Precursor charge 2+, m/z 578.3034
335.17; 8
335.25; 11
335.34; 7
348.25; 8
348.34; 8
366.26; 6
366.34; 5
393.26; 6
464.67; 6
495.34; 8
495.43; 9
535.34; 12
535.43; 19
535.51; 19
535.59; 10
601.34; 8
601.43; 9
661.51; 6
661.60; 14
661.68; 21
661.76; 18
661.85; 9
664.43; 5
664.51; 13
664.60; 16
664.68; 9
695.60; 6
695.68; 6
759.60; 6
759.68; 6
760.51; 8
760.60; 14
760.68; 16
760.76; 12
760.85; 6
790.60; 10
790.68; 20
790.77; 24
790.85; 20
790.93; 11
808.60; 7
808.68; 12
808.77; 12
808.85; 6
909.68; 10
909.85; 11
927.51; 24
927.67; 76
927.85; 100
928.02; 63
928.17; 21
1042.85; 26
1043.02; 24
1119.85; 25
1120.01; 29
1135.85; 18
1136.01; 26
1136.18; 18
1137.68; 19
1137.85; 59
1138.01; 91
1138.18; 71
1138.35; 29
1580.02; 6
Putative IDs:
#1 IDHESLINSK, probability 90%
Mass error: -0.8 ppm | Intensity explained: 19% | Cleavages seen: 6 of 9 | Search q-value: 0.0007 | Source protein: Large ribosomal subunit protein uL15 (rplO, Q6MSP3) | Residues: 90-99 | Neutral mass: 1154.592 Da
Labelled peaks: y6 at 661.68, y7 +E at 790.77, y8 +H at 927.85, y8^2+ at 464.67, y9 +D at 1042.85, b3 +IDH at 366.26, b4 +E at 495.43, b6 +SL at 695.60, b7 +I at 808.68, y8-18 at 909.85, y3 or b3-18 at 348.34

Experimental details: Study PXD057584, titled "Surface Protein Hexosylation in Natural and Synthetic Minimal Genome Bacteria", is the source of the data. The study's record names Mycoplasmoides genitalium G37 and Mycoplasma mycoides subsp. capri str. GM12. Conditions of this sample: strain: JCVI-Syn3A; material: membrane-enriched cell fraction; genotype: synthetic minimal genome; medium: SP4 medium with 3 mg/mL maltose; time: stationary phase; extract: trypsin/Lys-C digest, C18 cleanup. The protease used was trypsin. Spectra were acquired on LTQ Orbitrap Velos Pro. Fragment tolerance: 0.5 m/z.